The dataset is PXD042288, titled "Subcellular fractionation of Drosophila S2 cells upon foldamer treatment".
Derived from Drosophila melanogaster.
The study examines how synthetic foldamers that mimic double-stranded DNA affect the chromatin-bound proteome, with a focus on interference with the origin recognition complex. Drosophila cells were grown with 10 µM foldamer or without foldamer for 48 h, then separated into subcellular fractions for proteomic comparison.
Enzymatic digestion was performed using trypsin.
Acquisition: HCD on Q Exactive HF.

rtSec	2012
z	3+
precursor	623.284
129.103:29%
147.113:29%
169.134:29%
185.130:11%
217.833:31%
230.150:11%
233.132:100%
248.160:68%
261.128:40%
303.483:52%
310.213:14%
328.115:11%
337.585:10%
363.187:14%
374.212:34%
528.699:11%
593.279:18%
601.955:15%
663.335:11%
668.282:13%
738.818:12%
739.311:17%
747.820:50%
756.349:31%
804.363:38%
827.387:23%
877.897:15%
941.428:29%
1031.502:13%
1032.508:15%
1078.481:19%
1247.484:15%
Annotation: y1 at 147.11, y2 at 248.16, y3 at 363.19, y5 at 593.28, y6 at 756.35, y7 at 827.39, y8 at 941.43, y9 at 1078.48, y13^2 at 747.82, y14^2 at 804.36, b2 at 261.13, b3 at 374.21, y1-H2O at 129.10, y2-H2O at 230.15, y6-NH3 at 739.31, y13-H2O^2 at 738.82, b3-CH4SO at 310.21, a2 at 233.13, parent-CH4SO^3 at 601.96, internal IA at 185.13
Assignment: M[Oxidation]LIAETDHNAYTEDTK, 0.99
Chemical formula: C78H122N20O31S
Calculated mass: 1866.8306 Da
Bond coverage: 10 of 15
From protein: Splicing factor 3B subunit 3 (Sf3b3, Q9W0M7)
Residues: 806-821
Taxon: Drosophila melanogaster
Observed mass: 1866.830 Da
Order taken from the database: M1-L2, A4-D7, T12-E13